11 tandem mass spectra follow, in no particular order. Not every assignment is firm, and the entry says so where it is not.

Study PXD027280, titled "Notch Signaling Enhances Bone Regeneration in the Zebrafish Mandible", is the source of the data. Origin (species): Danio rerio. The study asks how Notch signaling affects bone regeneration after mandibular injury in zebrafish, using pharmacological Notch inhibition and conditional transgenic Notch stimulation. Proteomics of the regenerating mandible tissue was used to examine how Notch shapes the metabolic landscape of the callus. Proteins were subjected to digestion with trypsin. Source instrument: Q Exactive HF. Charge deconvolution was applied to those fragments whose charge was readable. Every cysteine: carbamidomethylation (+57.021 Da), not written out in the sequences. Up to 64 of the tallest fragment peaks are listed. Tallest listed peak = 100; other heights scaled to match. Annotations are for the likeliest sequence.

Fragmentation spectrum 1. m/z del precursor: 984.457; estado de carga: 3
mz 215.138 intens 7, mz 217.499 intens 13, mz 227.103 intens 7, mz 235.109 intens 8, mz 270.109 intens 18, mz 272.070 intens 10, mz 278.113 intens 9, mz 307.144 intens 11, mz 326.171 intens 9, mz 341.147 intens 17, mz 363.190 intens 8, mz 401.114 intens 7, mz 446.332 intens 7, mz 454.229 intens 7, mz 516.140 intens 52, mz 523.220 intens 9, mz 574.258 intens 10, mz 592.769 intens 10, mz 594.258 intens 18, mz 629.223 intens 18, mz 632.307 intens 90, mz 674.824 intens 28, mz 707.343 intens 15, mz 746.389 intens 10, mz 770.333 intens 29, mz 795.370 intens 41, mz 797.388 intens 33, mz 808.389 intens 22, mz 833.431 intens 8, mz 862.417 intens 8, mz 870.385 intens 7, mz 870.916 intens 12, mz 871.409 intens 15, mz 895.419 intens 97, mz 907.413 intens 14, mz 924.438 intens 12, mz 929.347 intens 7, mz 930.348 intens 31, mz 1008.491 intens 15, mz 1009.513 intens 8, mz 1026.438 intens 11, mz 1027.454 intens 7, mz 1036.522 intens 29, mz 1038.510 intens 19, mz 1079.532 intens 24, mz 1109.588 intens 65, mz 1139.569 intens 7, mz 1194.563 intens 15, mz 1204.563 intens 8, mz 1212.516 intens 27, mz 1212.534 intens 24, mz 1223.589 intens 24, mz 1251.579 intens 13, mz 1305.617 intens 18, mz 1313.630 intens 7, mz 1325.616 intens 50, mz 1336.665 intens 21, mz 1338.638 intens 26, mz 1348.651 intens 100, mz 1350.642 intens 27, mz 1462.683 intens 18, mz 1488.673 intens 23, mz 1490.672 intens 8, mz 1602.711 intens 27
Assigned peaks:
270.109,int. PGD
341.147,int. PGDA
363.190,y3+
454.229,int. PGDAI
523.220,y4+
594.258,y5+
674.824,y13++
707.343,y6+
808.389,y7+
870.385,b15-NH3++
895.419,y8+
1008.491,y9+
1026.438,b9+
1079.532,y10+
1194.563,y11+
1212.534,b10+
1251.579,y12+
1325.616,b11+
1348.651,y13+
1462.683,y14+
1488.673,b12+
1602.711,b13+
Ranked matches:
1) LGFHPGQCEWIYNPGDAISTIACSEK as its M+1 isotope (confident, 99%)
Molecular formula: C130H192N34O41S2
Calculated mass: 2949.3426 Da
Share of listed intensity explained: 42%
Protein match: peptidylprolyl isomerase (ppwd1, A5PL48)

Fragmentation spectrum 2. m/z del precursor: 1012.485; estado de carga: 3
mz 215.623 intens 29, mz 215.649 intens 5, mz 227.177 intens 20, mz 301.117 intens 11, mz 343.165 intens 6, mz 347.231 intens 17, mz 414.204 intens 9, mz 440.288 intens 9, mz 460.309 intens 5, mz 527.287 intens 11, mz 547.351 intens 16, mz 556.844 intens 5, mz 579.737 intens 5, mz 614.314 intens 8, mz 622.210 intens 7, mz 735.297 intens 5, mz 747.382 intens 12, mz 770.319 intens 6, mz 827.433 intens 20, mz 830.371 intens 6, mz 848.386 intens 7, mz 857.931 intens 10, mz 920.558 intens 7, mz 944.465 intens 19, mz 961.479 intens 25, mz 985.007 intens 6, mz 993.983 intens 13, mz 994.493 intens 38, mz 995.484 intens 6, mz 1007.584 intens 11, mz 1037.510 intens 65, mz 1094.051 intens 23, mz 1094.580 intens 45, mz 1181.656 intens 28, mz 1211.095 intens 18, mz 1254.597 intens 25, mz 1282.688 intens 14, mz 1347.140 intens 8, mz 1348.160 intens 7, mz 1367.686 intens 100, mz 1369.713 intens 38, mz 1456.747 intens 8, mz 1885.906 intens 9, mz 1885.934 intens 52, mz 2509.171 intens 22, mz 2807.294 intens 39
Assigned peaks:
227.177,b2+
301.117,int. DGGA
343.165,int. LDGG
347.231,y3+
460.309,y4+
527.287,b6+
547.351,y5+
614.314,b7+
830.371,b9-H2O+
848.386,b9+
857.931,y19++
961.479,b10+
993.983,y23++
994.493,y23++ iso1
1037.510,y24++
1094.051,y25++
1211.095,y27++
1254.597,y28++
1347.140,y31++
1885.906,y22+
Ranked matches:
1) LLDGGASSM(+15.99)ISTGGGGGGGSSSTSSSSTKSITVK as its M+1 isotope (probable, 90%)
Molecular formula: C120H208N36O53S
Calculated mass: 3033.4408 Da
Share of listed intensity explained: 40%
Protein match: Keratin 15 (krt15, B0UYS0)

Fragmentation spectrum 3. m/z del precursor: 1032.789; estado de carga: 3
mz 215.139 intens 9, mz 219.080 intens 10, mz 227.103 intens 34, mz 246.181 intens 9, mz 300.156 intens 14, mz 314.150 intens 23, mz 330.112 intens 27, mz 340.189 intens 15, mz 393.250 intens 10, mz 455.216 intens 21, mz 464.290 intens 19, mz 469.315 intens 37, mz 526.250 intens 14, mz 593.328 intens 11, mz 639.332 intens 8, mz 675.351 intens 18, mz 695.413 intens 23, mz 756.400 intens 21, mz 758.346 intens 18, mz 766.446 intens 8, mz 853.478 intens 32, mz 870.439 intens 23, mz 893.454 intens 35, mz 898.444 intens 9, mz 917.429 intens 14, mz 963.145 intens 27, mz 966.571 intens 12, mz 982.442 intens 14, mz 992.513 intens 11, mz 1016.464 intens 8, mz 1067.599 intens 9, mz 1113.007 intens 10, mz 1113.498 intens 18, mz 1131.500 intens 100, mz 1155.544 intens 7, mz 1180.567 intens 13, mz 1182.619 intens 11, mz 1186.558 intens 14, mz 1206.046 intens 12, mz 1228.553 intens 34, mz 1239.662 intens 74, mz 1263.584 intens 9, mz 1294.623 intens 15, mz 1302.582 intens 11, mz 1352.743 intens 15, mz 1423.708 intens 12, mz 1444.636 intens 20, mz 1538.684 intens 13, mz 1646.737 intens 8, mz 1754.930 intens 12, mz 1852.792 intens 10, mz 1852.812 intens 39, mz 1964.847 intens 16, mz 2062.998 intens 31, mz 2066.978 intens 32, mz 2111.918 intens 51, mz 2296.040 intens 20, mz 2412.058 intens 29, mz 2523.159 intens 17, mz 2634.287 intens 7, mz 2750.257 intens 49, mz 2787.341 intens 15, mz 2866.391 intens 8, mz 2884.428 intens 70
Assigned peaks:
219.080,b2+
246.181,y2+
330.112,b3-H2O+
393.250,y3+
464.290,y4+
593.328,y5+
756.400,y6+
870.439,y7+
1186.558,y10+
1228.553,b12-CH4SO+
Ranked matches:
1) MSEAEIDALM(+15.99)QGQEDENGCVNYEAFVK as its M+3 isotope (likely, 65%)
2) MSEAEIDALM(+15.99)QGQEDEN(+0.98)GCVNYEAFVK as its M+2 isotope (unlikely, 25%)
A deamidated peptide is hard to tell from a heavier isotope of the unmodified one.
Protein match: Myosin, light chain 1, alkali; skeletal, fast (myl1, Q6P0G6)

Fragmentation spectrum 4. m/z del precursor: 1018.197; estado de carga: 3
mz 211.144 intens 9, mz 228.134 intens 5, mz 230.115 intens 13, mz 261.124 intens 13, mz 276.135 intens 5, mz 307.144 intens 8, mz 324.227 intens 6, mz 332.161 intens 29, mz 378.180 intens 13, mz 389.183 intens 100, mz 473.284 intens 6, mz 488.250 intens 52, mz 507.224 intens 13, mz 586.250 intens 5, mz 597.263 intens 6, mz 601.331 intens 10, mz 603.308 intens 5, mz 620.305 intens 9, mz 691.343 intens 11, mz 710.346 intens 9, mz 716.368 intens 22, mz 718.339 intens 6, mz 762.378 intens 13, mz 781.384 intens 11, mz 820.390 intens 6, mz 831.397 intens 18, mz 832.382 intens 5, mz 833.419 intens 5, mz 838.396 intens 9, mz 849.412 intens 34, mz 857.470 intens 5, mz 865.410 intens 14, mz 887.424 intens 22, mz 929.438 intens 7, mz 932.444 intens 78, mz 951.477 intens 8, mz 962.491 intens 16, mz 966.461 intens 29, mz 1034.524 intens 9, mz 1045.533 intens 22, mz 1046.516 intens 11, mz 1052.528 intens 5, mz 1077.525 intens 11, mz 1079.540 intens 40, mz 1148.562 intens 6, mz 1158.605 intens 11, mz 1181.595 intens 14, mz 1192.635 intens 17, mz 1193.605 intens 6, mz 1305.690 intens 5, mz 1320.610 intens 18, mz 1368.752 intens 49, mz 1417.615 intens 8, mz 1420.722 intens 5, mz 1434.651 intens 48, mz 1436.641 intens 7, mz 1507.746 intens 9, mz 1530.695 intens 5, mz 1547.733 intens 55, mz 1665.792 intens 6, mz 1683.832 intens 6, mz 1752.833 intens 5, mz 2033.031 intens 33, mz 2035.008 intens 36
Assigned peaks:
324.227,int. PLL
473.284,y4+
597.263,b6+
710.346,b7+
716.368,y7+
781.384,b8+
820.390,b9-H2O+
831.397,y8+
833.419,b16-H2O++
838.396,b9+
932.444,y9+
951.477,b10+
1034.524,b11-H2O+
1045.533,y10+
1052.528,b11+
1158.605,y11+
1181.595,b12-H2O+
1305.690,y25-NH3++
1368.752,y13+
1683.832,b16+
Ranked matches:
1) DAHTTAIAGLTFLQNEPLLITN(+0.98)GADNAIR as its M+1 isotope (probable, 90%)
Molecular formula: C133H215N37O45
Calculated mass: 3050.5673 Da
Share of listed intensity explained: 28%
Protein match: WD repeat domain 36 (wdr36, A3KPR1)

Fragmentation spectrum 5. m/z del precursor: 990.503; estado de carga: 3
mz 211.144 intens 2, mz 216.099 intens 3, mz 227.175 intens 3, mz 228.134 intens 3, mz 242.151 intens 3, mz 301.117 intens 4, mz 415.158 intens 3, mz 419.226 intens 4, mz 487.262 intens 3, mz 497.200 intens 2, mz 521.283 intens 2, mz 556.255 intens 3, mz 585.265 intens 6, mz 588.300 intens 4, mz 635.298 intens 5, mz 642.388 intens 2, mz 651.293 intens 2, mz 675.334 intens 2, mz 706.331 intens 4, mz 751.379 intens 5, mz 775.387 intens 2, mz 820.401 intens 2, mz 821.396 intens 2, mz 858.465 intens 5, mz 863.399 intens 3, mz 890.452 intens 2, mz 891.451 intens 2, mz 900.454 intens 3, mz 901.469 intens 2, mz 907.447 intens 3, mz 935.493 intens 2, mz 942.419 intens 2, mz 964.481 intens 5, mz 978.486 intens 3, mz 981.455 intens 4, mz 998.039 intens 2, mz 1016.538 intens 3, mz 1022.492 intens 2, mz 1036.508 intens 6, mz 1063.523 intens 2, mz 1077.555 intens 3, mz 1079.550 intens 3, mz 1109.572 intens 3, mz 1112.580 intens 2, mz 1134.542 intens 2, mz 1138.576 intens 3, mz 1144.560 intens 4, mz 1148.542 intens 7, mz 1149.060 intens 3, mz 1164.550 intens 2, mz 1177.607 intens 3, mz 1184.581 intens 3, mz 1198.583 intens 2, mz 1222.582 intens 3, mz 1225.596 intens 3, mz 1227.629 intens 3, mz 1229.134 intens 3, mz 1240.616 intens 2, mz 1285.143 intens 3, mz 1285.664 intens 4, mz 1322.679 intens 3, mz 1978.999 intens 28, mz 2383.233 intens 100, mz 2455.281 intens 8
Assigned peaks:
415.158,int. ANDN
419.226,y4+
497.200,b5-NH3+
585.265,b6+
635.298,y6+
706.331,y7+
890.452,y9+
891.451,y9+ iso1
1138.576,y11+
1225.596,y12+
1227.629,y23++
2383.233,y22+
Ranked matches:
1) VANDNAPEYALRPAFLSTFALATDQGSK as its M+2 isotope (probable, 90%)
Molecular formula: C132H203N35O43
Calculated mass: 2966.4774 Da
Share of listed intensity explained: 43%
Protein match: Ragulator complex protein LAMTOR3 (lamtor3, Q503S6)

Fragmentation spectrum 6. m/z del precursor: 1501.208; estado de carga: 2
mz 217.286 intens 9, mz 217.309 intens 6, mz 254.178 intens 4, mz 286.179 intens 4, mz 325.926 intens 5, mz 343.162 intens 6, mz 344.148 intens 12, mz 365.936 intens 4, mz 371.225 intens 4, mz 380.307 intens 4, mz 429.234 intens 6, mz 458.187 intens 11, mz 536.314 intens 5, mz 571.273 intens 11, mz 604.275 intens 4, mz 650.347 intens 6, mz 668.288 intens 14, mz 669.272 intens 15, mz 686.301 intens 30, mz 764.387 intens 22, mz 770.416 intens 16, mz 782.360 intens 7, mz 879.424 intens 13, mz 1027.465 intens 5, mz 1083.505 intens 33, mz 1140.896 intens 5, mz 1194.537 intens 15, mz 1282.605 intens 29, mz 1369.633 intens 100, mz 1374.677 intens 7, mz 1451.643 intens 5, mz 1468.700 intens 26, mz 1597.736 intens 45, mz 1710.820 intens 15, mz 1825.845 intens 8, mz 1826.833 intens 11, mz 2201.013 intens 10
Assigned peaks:
343.162,int. DLN
344.148,b3+
371.225,y3-H2O+
429.234,int. IEVS
458.187,int. DDLN
536.314,y4+
571.273,b5+
650.347,y5+
668.288,b6-H2O+
669.272,b6-NH3+
686.301,b6+
764.387,y6+
782.360,b7-NH3+
879.424,y7+
1027.465,b9+
1083.505,y9+
1194.537,y10-NH3+
1282.605,y11+
1369.633,y12+
1468.700,y13+
1597.736,y14+
1710.820,y15+
1825.845,y16+
1826.833,y16+ iso1
2201.013,y19+
Ranked matches:
1) LDDLNDINNFDIEVSAQGFDNNFEIK as its M+2 isotope (confident, 99%)
Molecular formula: C131H195N33O48
Calculated mass: 2998.3832 Da
Share of listed intensity explained: 86%
Protein match: Inter-alpha-trypsin inhibitor heavy chain H3 (itih3a.1, A0A8M1N625)

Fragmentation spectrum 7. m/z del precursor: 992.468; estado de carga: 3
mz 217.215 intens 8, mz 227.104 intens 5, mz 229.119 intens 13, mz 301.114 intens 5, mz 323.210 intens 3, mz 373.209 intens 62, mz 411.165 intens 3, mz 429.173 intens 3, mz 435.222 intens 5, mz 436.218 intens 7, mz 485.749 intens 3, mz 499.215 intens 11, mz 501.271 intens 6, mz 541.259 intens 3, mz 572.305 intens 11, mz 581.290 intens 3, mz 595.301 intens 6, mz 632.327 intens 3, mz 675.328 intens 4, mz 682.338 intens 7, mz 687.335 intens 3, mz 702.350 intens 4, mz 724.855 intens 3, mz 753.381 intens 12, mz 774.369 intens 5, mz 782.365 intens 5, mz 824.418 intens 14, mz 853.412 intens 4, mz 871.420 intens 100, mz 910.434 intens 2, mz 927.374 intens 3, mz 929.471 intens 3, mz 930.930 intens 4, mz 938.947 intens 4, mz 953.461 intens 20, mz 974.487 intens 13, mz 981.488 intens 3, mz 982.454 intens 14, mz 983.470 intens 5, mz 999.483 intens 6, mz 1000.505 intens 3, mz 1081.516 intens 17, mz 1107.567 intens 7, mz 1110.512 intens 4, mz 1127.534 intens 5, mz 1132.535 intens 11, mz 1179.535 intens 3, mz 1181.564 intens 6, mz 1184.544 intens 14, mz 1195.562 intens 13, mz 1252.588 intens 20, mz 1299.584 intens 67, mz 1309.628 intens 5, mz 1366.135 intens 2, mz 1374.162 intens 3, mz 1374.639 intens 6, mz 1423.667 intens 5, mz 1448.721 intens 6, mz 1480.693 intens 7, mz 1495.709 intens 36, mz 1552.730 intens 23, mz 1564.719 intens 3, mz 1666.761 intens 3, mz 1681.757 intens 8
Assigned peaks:
227.104,int. EP
229.119,b2+
301.114,int. N(+0.98)GQ
323.210,int. PPK
373.209,y3+
429.173,int. EQNG
436.218,y8++
499.215,int. PSDAQ
501.271,y4+
572.305,y5+
581.290,int. PPKEE
682.338,int. PPKEET
687.335,y6+
774.369,y7+
853.412,y8-H2O+
871.420,y8+
981.488,b9+
982.454,y9-NH3+
999.483,y9+
1110.512,y10-NH3+
1127.534,y10+
1181.564,b11+
1184.544,y11+
1299.584,y12+
1309.628,b12+
1374.162,y26++
1423.667,b13+
1480.693,b14+
1495.709,y14+
1552.730,y15+
1666.761,y16+
Ranked matches:
1) VEPPKEETAAEQNGPVN(+0.98)GQQPSDAQPEK (confident, 99%)
Molecular formula: C124H195N35O50
Calculated mass: 2974.3792 Da
Share of listed intensity explained: 67%
Protein match: Heat shock 70 kDa protein 4a (hspa4a, Q7ZU46)

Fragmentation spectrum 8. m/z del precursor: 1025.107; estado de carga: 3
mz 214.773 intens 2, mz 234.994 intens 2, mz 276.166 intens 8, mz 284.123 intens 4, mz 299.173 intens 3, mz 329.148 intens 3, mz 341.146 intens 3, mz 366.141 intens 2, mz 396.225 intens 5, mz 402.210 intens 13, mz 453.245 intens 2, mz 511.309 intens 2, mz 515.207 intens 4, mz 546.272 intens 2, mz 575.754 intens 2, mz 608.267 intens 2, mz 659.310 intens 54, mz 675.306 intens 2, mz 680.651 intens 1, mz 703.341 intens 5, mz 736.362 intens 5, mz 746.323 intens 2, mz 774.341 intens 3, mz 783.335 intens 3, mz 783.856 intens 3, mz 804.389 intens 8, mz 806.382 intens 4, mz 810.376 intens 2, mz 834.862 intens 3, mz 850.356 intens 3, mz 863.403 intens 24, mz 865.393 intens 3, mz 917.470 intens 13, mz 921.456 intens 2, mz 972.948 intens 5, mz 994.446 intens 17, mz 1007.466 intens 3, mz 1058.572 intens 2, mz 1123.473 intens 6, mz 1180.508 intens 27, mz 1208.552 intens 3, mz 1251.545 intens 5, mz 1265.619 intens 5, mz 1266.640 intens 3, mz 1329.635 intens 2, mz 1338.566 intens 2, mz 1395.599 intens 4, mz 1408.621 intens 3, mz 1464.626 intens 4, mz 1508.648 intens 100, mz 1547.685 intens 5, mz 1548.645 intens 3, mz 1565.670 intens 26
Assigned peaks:
284.123,b3+
299.173,int. P(+15.99)GK
329.148,int. GTP(+15.99)G
341.146,b4+
396.225,int. PP(+15.99)GK
402.210,y4+
515.207,int. P(+15.99)GSAGE
575.754,b12++
608.267,b7+
659.310,y7+
736.362,b8+
746.323,y16-NH3++
774.341,b17-H2O++
783.335,b17++
806.382,y8+
863.403,y9+
994.446,y10+
1123.473,y11+
1180.508,y12+
1251.545,y13+
1338.566,y14+
1395.599,y15+
1464.626,b16+
1508.648,y16+
1548.645,b17-NH3+
1565.670,b17+
Ranked matches:
1) GPEGPP(+15.99)GKP(+15.99)GEDGEAGTP(+15.99)GSAGEMGFP(+15.99)GSP(+15.99)GGR (likely, 70%)
2) GPEGP(+15.99)PGKP(+15.99)GEDGEAGTP(+15.99)GSAGEMGFP(+15.99)GSP(+15.99)GGR (unlikely, 5%)
The fragments leave the site open.

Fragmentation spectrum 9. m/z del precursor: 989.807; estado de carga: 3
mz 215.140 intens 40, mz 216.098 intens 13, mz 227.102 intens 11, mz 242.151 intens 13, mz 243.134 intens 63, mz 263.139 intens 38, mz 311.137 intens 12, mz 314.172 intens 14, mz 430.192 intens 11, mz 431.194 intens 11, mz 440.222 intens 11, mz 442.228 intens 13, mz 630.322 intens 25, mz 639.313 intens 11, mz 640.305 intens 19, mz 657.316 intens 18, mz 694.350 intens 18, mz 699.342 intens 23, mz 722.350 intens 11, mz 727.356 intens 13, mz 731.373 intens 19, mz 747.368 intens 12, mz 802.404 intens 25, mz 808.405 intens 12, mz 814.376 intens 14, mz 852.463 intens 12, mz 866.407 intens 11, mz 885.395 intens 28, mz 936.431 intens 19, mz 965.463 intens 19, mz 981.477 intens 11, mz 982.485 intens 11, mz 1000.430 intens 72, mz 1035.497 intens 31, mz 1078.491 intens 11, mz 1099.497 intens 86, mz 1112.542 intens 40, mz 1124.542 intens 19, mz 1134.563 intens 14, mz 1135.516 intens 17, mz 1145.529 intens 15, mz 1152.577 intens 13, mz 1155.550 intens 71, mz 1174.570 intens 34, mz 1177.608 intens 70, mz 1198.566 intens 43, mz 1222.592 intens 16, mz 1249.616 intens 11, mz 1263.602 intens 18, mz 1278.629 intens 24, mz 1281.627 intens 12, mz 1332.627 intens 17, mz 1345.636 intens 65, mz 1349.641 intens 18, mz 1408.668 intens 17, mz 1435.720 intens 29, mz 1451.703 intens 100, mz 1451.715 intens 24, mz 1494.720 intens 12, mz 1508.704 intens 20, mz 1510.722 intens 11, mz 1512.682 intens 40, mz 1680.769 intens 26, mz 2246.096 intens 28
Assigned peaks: none made
Ranked matches: unknown

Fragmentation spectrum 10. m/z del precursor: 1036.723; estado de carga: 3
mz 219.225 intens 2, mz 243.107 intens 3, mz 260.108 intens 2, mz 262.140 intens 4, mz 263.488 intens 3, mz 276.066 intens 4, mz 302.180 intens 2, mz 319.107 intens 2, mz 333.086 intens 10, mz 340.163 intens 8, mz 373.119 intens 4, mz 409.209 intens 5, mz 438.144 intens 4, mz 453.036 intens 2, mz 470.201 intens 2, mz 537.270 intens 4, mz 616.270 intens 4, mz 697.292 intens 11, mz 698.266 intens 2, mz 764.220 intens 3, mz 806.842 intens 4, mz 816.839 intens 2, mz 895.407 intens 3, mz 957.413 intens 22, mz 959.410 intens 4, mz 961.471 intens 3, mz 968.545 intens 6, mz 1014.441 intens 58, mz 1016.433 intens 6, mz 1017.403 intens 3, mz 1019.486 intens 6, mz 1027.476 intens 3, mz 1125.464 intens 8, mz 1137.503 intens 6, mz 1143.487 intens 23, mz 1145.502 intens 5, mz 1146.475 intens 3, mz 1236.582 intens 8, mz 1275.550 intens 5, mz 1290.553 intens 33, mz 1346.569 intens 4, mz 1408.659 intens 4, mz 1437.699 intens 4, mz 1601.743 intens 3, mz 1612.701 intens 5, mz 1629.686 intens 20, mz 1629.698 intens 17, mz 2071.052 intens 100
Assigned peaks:
243.107,int. NQ
260.108,int. CV
262.140,y2+
276.066,int. DC
319.107,int. CGT
333.086,b3+
340.163,int. PNQ
409.209,y3+
438.144,int. CYN
470.201,y7-H2O++
537.270,y4+
616.270,int. PNQFE
697.292,y5+
764.220,b7-H2O+
806.842,y13-NH3++
957.413,y7+
1014.441,y8+
1125.464,y9-H2O+
1143.487,y9+
1290.553,y10+
1612.701,y13-NH3+
1629.698,y13+
Ranked matches:
1) GDCMCGTCVCYNPNQFEGPYCQFDK as its M+1 isotope (likely, 80%)
2) GDCMCGTCVCYN(+0.98)PNQFEGPYCQFDK (unlikely, 10%)
A deamidated peptide is hard to tell from a heavier isotope of the unmodified one.
Protein match: Integrin beta-4 isoform X1 (itgb4, A0AC58G6C8)

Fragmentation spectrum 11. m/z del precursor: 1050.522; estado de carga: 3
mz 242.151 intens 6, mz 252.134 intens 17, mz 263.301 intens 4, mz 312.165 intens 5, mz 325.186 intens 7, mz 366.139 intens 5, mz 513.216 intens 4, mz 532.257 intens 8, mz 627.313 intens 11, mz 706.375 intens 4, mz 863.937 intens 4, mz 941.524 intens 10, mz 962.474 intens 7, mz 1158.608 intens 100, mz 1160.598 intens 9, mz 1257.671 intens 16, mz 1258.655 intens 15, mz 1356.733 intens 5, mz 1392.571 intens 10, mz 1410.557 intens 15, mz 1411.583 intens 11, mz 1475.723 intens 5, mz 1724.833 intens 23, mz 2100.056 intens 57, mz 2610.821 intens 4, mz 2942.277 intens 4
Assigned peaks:
962.474,y8+
1158.608,y10+
1257.671,y11+
1356.733,y12+
1410.557,b11+
Ranked matches:
1) LNDHYELCDSYPATLVVPVTITDDELR as its M+1 isotope (possible, 60%)